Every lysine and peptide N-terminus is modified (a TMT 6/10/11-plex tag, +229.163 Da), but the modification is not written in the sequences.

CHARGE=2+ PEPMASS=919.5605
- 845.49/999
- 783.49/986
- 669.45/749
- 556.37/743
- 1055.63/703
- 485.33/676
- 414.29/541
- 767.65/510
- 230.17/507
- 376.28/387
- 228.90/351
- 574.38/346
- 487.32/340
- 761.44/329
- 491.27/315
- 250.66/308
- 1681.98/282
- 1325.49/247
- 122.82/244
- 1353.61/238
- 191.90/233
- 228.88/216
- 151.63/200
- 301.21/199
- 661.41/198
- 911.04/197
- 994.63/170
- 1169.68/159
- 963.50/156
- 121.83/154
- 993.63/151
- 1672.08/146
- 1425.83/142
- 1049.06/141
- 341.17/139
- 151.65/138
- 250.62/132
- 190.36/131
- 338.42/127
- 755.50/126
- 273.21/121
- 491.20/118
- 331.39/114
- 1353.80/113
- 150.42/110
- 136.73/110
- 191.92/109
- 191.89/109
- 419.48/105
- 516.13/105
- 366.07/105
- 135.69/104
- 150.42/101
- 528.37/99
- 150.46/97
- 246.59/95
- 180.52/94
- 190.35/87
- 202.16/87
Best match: AIAALNPLPSSPTK
Confidence in the match: high, 99%
Formula: C78[13C]8H146N18[15N]2O23
Explained intensity: 53%
Cleavages seen: 10 of 13
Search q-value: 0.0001
Source protein: Polyprenyl synthetase family protein (E6L36_03870, A0A508Z010)
Location: 294-307
Stretches of unproven order: P7-L8, P9-S10, P12-T13
Interpreted peaks: 845.49 (y6) | 783.49 (b6) | 669.45 (b5) | 556.37 (b4) | 1055.63 (y8) | 485.33 (b3) | 414.29 (b2) | 230.17 (intact tag) | 376.28 (y1) | 574.38 (y3) | 301.21 (b1) | 661.41 (y4) | 994.63 (b8 M+1) | 1169.68 (y9) | 993.63 (b8) | 755.50 (a6) | 273.21 (a1) | 1353.80 (y11) | 528.37 (a4)

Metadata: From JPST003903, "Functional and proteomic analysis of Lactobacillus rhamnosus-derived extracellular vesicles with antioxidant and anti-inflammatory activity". Sample origin: Lacticaseibacillus rhamnosus. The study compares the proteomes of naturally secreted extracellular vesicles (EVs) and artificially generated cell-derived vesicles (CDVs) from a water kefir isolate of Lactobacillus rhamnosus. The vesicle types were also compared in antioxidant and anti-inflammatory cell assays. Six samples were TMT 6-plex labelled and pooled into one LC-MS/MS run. Sample conditions: strain: BS-Pro-8 (KCTC 15876BP); material: bacterial vesicles (extracellular vesicles and cell-derived vesicles, pooled); method: TMT 6-plex, nano-LC C18, Orbitrap Exploris 480; tmt channels: extracellular vesicles and cell-derived vesicles. The proteins underwent trypsin digestion. Fragmentation used: HCD.